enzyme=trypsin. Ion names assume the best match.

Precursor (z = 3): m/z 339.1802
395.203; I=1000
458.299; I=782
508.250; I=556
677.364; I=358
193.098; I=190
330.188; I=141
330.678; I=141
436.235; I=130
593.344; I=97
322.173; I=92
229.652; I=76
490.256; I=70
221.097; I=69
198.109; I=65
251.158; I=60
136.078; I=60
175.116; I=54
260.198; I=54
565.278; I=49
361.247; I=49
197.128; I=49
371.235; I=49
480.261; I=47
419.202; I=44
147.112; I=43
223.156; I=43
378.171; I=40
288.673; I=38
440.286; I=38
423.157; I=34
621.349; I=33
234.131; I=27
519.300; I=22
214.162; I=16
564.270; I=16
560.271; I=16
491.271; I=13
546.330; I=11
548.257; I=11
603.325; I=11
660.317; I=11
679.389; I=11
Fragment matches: y1 = 175.116, y3 = 395.203, y3²⁺ = 198.109, b2 = 251.158, b5 = 508.250, b6 = 621.349, y3-NH3 = 378.171, y4-NH3 = 491.271, b5-H2O = 490.256, b6-H2O = 603.325, b7-H2O²⁺ = 330.678, a2 = 223.156, a5 = 480.261, a6 = 593.344, int(GY-CO) = 193.098, int(GY) = 221.097, imm Y = 136.078
Assignment: IHAEGLGYR
Confidence: more likely than not